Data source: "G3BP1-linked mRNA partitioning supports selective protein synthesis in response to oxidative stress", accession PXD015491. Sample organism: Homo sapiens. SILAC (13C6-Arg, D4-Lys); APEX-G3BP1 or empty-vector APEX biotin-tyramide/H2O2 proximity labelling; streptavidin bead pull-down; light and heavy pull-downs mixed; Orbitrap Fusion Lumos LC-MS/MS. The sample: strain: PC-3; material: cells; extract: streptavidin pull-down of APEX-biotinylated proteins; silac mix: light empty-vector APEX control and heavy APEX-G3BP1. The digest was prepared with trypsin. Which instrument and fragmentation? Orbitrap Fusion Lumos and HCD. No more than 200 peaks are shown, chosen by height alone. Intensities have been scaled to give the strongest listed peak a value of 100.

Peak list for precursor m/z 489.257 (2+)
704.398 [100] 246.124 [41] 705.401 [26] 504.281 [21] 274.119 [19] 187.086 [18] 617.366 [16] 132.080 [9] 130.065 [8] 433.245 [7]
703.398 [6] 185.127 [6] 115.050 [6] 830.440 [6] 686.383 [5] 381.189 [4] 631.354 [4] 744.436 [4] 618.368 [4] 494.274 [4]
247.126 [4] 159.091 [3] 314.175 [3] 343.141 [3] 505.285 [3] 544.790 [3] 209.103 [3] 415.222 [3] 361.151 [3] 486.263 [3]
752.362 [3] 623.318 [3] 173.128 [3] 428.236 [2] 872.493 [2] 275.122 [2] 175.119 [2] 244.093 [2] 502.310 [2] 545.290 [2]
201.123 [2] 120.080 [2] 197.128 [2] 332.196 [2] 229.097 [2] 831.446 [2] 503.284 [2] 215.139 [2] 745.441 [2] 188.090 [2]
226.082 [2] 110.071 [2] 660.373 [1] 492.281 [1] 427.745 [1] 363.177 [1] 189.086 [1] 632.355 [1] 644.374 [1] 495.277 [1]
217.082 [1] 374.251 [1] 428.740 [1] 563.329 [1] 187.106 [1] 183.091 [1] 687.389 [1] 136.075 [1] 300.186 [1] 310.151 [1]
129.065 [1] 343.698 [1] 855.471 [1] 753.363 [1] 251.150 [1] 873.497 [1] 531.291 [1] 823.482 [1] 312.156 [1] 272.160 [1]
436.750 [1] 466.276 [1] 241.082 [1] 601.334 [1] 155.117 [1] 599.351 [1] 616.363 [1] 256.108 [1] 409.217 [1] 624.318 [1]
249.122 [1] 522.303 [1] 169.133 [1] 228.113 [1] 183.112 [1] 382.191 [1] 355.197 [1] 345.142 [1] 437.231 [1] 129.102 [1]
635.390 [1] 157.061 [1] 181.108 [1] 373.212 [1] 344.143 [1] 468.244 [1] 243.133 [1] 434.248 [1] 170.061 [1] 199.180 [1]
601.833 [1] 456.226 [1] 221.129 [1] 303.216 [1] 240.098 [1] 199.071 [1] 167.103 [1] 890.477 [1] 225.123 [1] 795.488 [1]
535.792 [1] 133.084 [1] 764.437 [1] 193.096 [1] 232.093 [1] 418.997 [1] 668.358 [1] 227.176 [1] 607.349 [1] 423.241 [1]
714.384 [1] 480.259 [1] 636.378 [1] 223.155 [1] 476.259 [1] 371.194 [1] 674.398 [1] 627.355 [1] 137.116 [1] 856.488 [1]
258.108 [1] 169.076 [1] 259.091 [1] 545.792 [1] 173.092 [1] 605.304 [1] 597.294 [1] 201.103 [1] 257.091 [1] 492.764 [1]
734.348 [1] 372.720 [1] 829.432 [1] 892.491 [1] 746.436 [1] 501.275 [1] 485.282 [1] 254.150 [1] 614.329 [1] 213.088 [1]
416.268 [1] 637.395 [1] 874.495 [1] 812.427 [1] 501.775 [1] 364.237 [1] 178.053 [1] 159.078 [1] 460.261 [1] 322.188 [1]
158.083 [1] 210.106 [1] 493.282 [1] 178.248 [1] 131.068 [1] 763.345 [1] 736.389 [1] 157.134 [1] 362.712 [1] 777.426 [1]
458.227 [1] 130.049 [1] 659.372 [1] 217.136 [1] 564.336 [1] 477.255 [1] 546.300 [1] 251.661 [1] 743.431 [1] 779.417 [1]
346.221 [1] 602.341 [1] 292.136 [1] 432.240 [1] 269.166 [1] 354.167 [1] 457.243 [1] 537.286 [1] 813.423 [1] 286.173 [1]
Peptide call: SWSLATFR[+10.0083] (confident)
Modifications: a heavy SILAC label on R8; Formula: C39[13C]6H66N8[15N]4O12; Monoisotopic mass: 976.5006 Da; Bonds covered: 7 of 7; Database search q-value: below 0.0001; Source protein: Plectin (PLEC, Q15149); Location: 1045-1052; Species: Homo sapiens; Observed mass: 976.499 Da; Order taken from the database: none
Matched peaks: {"120.080": "imm F", "159.091": "imm W", "173.092": "internal AT", "173.128": "internal SL-CO", "183.112": "internal SL-H2O", "185.127": "y1", "201.123": "internal SL", "221.129": "internal TF-CO", "246.124": "a2", "247.126": "a2 isotope", "249.122": "internal TF", "254.150": "internal SLA-H2O", "256.108": "b2-H2O", "272.160": "internal SLA", "274.119": "b2", "275.122": "b2 isotope", "332.196": "y2", "343.141": "b3-H2O", "343.698": "y6-H2O 2+", "344.143": "b3-H2O isotope", "361.151": "b3", "433.245": "y3", "434.248": "y3 isotope", "437.231": "y7-NH3 2+", "456.226": "b4-H2O", "504.281": "y4", "505.285": "y4 isotope", "599.351": "y5-H2O", "617.366": "y5", "618.368": "y5 isotope", "686.383": "y6-H2O", "687.389": "y6-H2O isotope", "704.398": "y6", "705.401": "y6 isotope", "890.477": "y7"}